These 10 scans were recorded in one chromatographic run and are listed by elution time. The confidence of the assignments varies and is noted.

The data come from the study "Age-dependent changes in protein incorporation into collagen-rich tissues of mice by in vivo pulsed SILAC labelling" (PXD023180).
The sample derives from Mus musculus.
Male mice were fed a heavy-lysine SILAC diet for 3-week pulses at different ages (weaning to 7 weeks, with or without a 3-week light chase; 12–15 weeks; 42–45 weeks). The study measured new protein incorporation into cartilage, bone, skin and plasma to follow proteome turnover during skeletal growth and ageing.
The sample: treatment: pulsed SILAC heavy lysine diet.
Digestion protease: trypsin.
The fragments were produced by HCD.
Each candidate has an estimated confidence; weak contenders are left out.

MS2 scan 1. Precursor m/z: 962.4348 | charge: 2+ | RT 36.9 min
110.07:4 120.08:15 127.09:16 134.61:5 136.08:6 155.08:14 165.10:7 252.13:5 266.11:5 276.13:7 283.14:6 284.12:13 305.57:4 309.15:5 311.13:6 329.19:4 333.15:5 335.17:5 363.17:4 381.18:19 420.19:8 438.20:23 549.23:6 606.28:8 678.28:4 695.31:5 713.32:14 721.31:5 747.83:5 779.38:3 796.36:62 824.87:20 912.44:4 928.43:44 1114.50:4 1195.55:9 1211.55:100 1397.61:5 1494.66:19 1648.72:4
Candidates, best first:
1) FQGPPGEPGEP[Oxidation]GGSGPMGPR | 75%
2) FQGPPGEPGEPGGSGPM[Oxidation]GPR | 5%
3) another sequence or form | 20%
What each peak is, assuming the first: 120.08 imm. F, 127.09 internal-GP-CO, 155.08 internal-GP, 252.13 internal-GPP, 266.11 internal-PGE-H2O, 276.13 b2+, 284.12 internal-PGE, 309.15 internal-GPPG, 329.19 y3+, 333.15 b3+, 381.18 internal-PPGE, 438.20 internal-PGEPG, 606.28 y13++, 695.31 b7-H2O+, 713.32 b7+, 747.83 y16++, 796.36 y17++, 824.87 y18++, 928.43 y10+, 1114.50 y12+, 1211.55 y13+, 1397.61 y15+, 1494.66 y16+, 1648.72 y18+

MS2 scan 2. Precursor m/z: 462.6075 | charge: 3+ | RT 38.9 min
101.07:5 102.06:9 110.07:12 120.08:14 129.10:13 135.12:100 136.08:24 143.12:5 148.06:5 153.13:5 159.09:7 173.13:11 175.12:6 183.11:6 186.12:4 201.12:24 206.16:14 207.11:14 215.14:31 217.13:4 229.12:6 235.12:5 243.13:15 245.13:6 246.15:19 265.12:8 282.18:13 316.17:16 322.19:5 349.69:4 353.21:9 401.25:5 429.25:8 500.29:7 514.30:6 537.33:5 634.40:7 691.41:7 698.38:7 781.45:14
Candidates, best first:
1) IEVEK[Label:13C(6)]PFAIAK[Label:13C(6)]E | 99%
What each peak is: 102.06 imm. E, 120.08 imm. F, 148.06 y1+, 215.14 a2+, 243.13 b2+, 282.18 y2+, 316.17 internal-PFA, 353.21 y3+, 429.25 internal-PFAI, 500.29 internal-PFAIA, 514.30 y9-NH3++, 537.33 y5+, 634.40 internal-PFAIAK[Label:13C(6)], 781.45 y7+

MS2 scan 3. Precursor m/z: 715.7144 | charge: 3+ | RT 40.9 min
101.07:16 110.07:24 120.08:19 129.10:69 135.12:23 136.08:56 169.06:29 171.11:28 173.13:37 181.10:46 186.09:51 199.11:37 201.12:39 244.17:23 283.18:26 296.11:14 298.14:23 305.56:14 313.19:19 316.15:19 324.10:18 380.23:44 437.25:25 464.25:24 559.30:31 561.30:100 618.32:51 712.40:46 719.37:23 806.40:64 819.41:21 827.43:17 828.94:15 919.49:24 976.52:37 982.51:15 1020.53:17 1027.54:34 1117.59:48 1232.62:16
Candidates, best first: no peptide assigned

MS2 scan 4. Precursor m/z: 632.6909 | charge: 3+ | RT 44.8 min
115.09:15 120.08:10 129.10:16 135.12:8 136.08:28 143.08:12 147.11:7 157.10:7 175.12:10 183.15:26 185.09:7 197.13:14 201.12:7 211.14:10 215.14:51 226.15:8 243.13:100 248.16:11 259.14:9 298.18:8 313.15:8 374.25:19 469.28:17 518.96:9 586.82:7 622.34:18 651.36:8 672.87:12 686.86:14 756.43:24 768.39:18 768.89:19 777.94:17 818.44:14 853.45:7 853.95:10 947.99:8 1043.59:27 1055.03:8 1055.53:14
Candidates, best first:
1) IEVPISGR[Deamidated]PKPSISWTK | 40%
2) another sequence or form | 60%
What each peak is: 129.10 y1-H2O+, 147.11 y1+, 215.14 a2+, 243.13 b2+, 248.16 y2+, 298.18 internal-PIS, 518.96 y14+++, 672.87 y12++, 777.94 y14++, 818.44 y7+, 1043.59 y9+

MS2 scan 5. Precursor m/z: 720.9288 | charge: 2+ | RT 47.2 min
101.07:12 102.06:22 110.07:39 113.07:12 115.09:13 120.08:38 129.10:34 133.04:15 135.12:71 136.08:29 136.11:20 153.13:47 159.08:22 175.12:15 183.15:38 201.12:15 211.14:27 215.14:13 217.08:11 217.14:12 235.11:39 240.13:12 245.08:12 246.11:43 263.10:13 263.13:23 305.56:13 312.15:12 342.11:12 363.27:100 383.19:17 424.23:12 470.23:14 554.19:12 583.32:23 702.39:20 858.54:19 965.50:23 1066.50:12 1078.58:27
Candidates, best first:
1) K[Label:13C(6)]GYDLPVDAIPIK[Label:13C(6)] | 80%
2) another sequence or form | 20%
What each peak is: 135.12 y1-H2O+, 136.08 imm. Y, 136.11 y1-NH3+, 153.13 y1+, 175.12 b2-NH3+, 312.15 internal-PVD, 363.27 y3+, 383.19 internal-PVDA, 470.23 b4+, 583.32 b5+, 858.54 y8+, 965.50 b9+, 1078.58 b10+

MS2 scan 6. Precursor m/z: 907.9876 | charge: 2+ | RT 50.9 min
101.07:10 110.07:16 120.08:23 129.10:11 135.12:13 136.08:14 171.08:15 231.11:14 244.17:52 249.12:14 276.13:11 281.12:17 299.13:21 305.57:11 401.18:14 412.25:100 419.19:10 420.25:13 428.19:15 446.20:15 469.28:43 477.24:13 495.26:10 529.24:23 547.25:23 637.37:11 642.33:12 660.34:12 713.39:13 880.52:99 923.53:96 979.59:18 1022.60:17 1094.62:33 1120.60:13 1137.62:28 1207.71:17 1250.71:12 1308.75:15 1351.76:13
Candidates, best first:
1) AGSTFTIDVPISGR[Deamidated]PAPK | 40%
2) another sequence or form | 60%
What each peak is: 101.07 a2+, 120.08 imm. F, 129.10 y1-H2O+, 231.11 internal-TF-H2O, 244.17 y2+, 249.12 internal-TF, 299.13 b4-H2O+, 412.25 y4+, 446.20 b5-H2O+, 547.25 b6-H2O+, 660.34 b7-H2O+, 713.39 y7+, 923.53 y9+, 1022.60 y10+, 1120.60 y11-NH3+, 1137.62 y11+, 1250.71 y12+, 1351.76 y13+

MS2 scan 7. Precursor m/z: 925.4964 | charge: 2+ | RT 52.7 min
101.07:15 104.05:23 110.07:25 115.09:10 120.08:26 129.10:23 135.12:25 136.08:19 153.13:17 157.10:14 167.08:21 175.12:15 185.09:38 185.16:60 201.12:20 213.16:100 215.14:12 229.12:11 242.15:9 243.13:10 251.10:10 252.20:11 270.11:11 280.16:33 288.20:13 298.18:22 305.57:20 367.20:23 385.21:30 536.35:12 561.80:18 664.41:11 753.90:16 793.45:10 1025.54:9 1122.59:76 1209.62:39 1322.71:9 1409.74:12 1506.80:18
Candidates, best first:
1) VLMPSLSPTMEQGNIVK[Label:13C(6)] | 99%
What each peak is: 101.07 imm. Q, 104.05 imm. M, 135.12 y1-H2O+, 153.13 y1+, 157.10 internal-PS-CO, 167.08 internal-PS-H2O, 185.09 internal-PS, 185.16 a2+, 201.12 internal-SL, 213.16 b2+, 252.20 y2+, 280.16 internal-PSL-H2O, 298.18 internal-PSL, 385.21 internal-PSLS, 536.35 y5+, 561.80 y10++, 664.41 y6+, 753.90 y14++, 793.45 y7+, 1025.54 y9+, 1122.59 y10+, 1209.62 y11+, 1322.71 y12+, 1409.74 y13+, 1506.80 y14+

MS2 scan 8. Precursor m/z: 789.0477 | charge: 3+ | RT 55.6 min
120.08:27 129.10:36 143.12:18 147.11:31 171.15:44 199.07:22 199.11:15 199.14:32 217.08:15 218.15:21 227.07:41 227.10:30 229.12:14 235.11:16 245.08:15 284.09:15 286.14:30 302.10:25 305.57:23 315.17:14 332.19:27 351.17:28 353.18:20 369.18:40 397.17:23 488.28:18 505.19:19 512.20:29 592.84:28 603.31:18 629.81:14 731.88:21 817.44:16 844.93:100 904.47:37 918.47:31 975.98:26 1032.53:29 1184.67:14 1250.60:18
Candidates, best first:
1) EDGLDFPEYDGVDRVINVNAK | 99%
What each peak is: 120.08 imm. F, 129.10 y1-H2O+, 147.11 y1+, 199.11 internal-PE-CO, 217.08 a2+, 218.15 y2+, 227.07 b2-H2O+, 227.10 internal-PE, 229.12 internal-LD, 245.08 b2+, 284.09 b3-H2O+, 286.14 internal-DGL, 302.10 b3+, 315.17 y3-NH3+, 332.19 y3+, 397.17 b4-H2O+, 505.19 internal-PEYD, 512.20 b5-H2O+, 592.84 y11++, 731.88 y13++, 844.93 y15++, 918.47 y16++, 975.98 y17++, 1032.53 y18++, 1184.67 y11+

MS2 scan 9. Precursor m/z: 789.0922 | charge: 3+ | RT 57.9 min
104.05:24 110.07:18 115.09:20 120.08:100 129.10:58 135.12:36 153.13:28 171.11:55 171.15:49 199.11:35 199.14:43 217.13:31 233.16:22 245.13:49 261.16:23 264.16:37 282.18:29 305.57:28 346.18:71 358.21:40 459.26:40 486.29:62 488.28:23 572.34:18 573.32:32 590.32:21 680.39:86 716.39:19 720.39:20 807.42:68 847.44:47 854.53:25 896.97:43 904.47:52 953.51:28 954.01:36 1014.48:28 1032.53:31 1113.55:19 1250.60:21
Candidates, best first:
1) LKTIEGIVMAADSARSFSPLEK picked at isotope +2 | 60%
2) another sequence or form | 40%
What each peak is: 104.05 imm. M, 120.08 imm. F, 129.10 y1-H2O+, 486.29 y4+, 573.32 y5+, 720.39 y6+, 807.42 y7+, 854.53 b8+

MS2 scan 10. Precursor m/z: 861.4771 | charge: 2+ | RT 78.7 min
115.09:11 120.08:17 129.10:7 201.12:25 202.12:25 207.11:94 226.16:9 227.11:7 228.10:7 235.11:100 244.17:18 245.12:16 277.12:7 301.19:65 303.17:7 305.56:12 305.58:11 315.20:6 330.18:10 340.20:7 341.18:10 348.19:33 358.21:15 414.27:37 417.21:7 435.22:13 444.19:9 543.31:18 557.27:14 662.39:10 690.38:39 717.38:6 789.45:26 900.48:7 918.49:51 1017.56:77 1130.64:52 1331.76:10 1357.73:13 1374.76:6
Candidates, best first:
1) SFISR[Deamidated]IVEVFEIGPK | 90%
What each peak is: 120.08 imm. F, 129.10 y1-H2O+, 201.12 internal-IS, 207.11 a2+, 226.16 y2-H2O+, 227.11 internal-SR[Deamidated]-H2O, 235.11 b2+, 244.17 y2+, 245.12 internal-SR[Deamidated], 277.12 internal-FE, 301.19 y3+, 330.18 b3-H2O+, 340.20 internal-ISR[Deamidated]-H2O, 348.19 b3+, 358.21 internal-ISR[Deamidated], 414.27 y4+, 417.21 b4-H2O+, 435.22 b4+, 543.31 y5+, 690.38 y6+, 789.45 y7+, 900.48 y8-H2O+, 918.49 y8+, 1017.56 y9+, 1130.64 y10+, 1357.73 y12-NH3+, 1374.76 y12+